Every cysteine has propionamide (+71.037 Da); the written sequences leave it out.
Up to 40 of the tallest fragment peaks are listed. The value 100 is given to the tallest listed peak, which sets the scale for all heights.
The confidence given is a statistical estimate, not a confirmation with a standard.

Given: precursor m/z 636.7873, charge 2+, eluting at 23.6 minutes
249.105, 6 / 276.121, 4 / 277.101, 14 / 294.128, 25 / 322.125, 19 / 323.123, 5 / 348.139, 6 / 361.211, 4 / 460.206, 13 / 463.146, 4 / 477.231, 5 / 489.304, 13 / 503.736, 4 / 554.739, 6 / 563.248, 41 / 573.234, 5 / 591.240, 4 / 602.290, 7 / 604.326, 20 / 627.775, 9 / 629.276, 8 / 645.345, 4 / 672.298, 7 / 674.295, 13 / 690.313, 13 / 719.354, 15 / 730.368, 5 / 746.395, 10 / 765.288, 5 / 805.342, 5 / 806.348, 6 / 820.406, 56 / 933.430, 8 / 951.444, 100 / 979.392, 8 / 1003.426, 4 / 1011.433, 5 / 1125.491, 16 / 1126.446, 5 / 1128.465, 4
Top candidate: FCMTDDKVDK - 99%
Error: +5.8 ppm; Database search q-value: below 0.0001; Residues the ladder does not order: none
Assigned peaks: 361.21 is y3, 489.30 is y4, 604.33 is y5, 719.35 is y6, 820.41 is y7, 951.44 is y8, 1125.49 is y9, 563.25 is y9++, 322.13 is b2, 1011.43 is b8, 1126.45 is b9, 933.43 is y8-H2O, 554.74 is y9-NH3++, 294.13 is a2, 627.78 is parent-H2O++, 460.21 is TDDK internal, 463.15 is MTDD internal

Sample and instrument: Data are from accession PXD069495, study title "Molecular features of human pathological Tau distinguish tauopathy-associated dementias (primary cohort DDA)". Sample organism: Homo sapiens. Conditions of this sample: material: cerebral cortex; clinical group: chronic traumatic encephalopathy; extract: sarkosyl-insoluble fraction. Proteins were cut into peptides with trypsin. The experiment used timsTOF Pro as its mass spectrometer.